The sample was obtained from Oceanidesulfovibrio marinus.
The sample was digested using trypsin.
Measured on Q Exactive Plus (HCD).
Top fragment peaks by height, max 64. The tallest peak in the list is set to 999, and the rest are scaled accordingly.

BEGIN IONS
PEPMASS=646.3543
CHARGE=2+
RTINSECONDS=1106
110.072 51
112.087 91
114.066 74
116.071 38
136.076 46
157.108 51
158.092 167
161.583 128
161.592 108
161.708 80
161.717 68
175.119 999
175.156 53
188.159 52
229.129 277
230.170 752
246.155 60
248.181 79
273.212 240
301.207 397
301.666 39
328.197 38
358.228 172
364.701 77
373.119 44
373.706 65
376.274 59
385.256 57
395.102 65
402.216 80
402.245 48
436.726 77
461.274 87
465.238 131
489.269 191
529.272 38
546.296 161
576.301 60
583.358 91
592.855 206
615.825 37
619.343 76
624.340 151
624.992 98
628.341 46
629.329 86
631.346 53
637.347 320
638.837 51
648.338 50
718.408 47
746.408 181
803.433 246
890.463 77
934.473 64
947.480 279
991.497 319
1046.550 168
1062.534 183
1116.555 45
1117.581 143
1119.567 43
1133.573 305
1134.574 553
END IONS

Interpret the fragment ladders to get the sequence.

The precursor at m/z 646.3543 with charge 2+ has a neutral mass of 1290.694 Da.

Starting from water plus a proton (19.018), the y series reads from the C-terminus:
y1 175.119: +156.101 = R
y2 246.155: +71.036 = A
y(n) 402.245: +156.090 = a gap that could be R, or G + V
y(n) 934.473: +532.228 = a stretch that the mass alone does not identify
y(n) 991.497: +57.024 = G
Mass difference, last y ion to MH+: 300.20 = A with the terminal +229.16

The b-ion series, read from the N-terminus, with a start of 1.007 (one proton):
b1 301.207: +300.200 = A with the terminal +229.16
b2 358.228: +57.021 = G
b3 489.269: +131.041 = M
b4 546.296: +57.027 = G
b6 746.408: +200.112 = a gap that could be L/I + S, or T + V
b7 803.433: +57.025 = G
b8 890.463: +87.030 = S
b9 947.480: +57.017 = G
b10 1046.550: +99.070 = V
b11 1117.581: +71.031 = A
The gap from the last b ion to the whole peptide (MH+, less water) is 156.11, which corresponds to R

What the steps support is (tmt)-AGMG[200.112]GSGVAR; they leave the rest open.

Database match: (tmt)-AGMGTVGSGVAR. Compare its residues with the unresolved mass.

The gap of 200.112 is TV, calculated 200.116.
The whole peptide comes to 1290.692 Da, against 1290.694 measured.

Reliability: very high
What each peak is: 175.119 y1 | 230.170 whole tag | 301.207 b1 | 637.347 precursor-H2O++ | 991.497 y11 | 947.480 b9 | 229.129 y2-NH3 | 803.433 b7 | 273.212 a1 | 489.269 b3 | 746.408 b6 | 358.228 b2 | 1046.550 b10 | 158.092 y1-NH3 | 546.296 b4 | 1117.581 b11 | 112.087 R-NH3 immonium | 461.274 a3 | 629.329 b5-H2O | 890.463 b8 | 364.701 y8-H2O++ | 373.706 y8++ | 934.473 y10 | 246.155 y2 | 157.108 y1-H2O | 402.245 y4 | 718.408 a6 | 628.341 y7-NH3 | 328.197 y3-NH3 | 529.272 y6-NH3